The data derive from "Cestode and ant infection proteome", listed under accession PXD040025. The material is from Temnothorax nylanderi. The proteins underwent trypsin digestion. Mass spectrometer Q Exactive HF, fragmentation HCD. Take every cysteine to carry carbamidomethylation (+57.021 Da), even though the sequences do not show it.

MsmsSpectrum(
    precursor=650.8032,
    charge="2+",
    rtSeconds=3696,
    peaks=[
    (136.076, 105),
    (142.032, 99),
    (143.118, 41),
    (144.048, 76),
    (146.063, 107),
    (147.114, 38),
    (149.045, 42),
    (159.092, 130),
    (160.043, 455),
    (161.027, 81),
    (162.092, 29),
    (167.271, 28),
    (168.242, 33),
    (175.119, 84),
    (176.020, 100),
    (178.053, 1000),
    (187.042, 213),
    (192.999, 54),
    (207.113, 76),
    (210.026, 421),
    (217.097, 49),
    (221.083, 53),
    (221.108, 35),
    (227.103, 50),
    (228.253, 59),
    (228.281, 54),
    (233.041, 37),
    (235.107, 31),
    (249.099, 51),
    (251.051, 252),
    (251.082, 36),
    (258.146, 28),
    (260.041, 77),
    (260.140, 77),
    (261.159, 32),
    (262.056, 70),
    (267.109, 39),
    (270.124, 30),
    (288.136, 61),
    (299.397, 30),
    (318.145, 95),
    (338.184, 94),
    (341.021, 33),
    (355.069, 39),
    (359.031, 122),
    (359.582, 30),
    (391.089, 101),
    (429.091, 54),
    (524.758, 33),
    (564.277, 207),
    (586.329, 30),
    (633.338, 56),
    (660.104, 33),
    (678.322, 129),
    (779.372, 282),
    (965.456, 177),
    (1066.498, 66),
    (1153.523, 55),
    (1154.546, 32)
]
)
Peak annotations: {"136.076": "imm(Y)", "159.092": "imm(W)", "175.119": "y1", "207.113": "a2", "217.097": "b2-18", "235.107": "b2", "318.145": "b3-18", "338.184": "y2", "564.277": "y4", "678.322": "y5", "779.372": "y6", "965.456": "y7", "1066.498": "y8", "1153.523": "y9"}
Candidate peptides:
* FSTWTNPEYR, 99%
PTMs: none
Molecular formula: C60H81N15O18
Cleavages seen: 8 of 9
Measured neutral mass: 1299.592 Da
Order taken from the database: P7-E8